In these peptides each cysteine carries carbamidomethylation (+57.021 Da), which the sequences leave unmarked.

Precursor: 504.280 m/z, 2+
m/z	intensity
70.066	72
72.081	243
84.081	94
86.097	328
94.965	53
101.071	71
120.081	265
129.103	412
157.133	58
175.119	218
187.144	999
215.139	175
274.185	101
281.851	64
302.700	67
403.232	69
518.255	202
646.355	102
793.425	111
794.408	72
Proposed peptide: TLFKDEVR
Confidence in the match: 0.99
PTMs: none; Calculated monoisotopic mass: 1006.5447 Da; Matched intensity: 77%; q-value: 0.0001; Source protein: GMP synthase [glutamine-hydrolyzing] (guaA, A0A4Y3QHM3); Protein positions: 378-385; Precursor neutral mass: 1006.545 Da
Fragment ions: y1 at 175.12; y2 at 274.19; y3 at 403.23; y4 at 518.26; y5 at 646.36; y6 at 793.43; b2 at 215.14; a2 at 187.14; immonium V at 72.08; immonium K-NH3 at 84.08; immonium L/I at 86.10; immonium F at 120.08

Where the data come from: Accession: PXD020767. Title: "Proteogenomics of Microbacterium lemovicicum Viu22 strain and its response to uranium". Source organism: Microbacterium sp. LEw-1055. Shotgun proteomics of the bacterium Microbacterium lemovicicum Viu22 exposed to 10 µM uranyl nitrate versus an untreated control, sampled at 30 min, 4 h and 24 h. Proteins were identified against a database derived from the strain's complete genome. Sample conditions: strain: Viu22. Proteins were subjected to digestion with trypsin. Data were collected on Q Exactive HF.